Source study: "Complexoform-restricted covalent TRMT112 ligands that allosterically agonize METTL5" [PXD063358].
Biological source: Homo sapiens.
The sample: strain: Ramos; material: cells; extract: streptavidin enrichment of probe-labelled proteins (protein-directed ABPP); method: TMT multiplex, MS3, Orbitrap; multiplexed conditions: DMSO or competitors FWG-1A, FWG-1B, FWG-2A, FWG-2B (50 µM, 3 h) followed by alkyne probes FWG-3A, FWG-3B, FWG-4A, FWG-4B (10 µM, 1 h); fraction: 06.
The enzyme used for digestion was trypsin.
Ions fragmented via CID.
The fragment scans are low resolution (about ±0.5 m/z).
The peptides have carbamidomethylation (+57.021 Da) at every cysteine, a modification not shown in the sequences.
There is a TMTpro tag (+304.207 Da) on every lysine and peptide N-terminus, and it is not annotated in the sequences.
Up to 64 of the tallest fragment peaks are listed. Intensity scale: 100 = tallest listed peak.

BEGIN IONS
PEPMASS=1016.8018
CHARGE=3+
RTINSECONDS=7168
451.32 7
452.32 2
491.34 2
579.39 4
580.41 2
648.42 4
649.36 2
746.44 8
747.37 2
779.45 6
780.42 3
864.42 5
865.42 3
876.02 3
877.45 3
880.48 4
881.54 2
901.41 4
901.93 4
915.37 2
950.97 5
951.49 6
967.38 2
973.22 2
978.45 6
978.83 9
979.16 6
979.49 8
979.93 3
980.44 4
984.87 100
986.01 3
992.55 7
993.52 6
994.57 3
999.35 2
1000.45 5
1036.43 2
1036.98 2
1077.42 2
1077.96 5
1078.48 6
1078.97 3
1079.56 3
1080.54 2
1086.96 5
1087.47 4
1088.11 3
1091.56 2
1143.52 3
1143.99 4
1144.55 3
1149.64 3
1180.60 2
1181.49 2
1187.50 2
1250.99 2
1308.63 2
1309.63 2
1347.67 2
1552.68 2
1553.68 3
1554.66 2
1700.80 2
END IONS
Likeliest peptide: WCNVQSTQDEFEELTMS[Phospho]QK
Estimated confidence: 98%
Also possible: none
Modifications: phosphorylation on S17; Elemental formula: C115[13C]14H201N28[15N]4O46PS2; Theoretical neutral mass: 3047.3903 Da; Bond coverage: 13 of 18; Species: Homo sapiens
Fragment matches:
m/z 451.32: y1
m/z 452.32: y1 iso1
m/z 491.34: b1
m/z 579.39: y2
m/z 580.41: y2 iso1
m/z 648.42: y3-98
m/z 649.36: y3-98 iso1
m/z 746.44: y3
m/z 779.45: y4-98
m/z 780.42: y4-98 iso1
m/z 864.42: b4
m/z 865.42: b4 iso1
m/z 877.45: y4
m/z 880.48: y5-98
m/z 881.54: y5-98 iso1
m/z 978.45: y5
m/z 979.49: b13(2+)
m/z 992.55: b5
m/z 1079.56: b6
m/z 1080.54: b6 iso1
m/z 1091.56: y6
m/z 1180.60: b7
m/z 1308.63: b8
m/z 1552.68: b10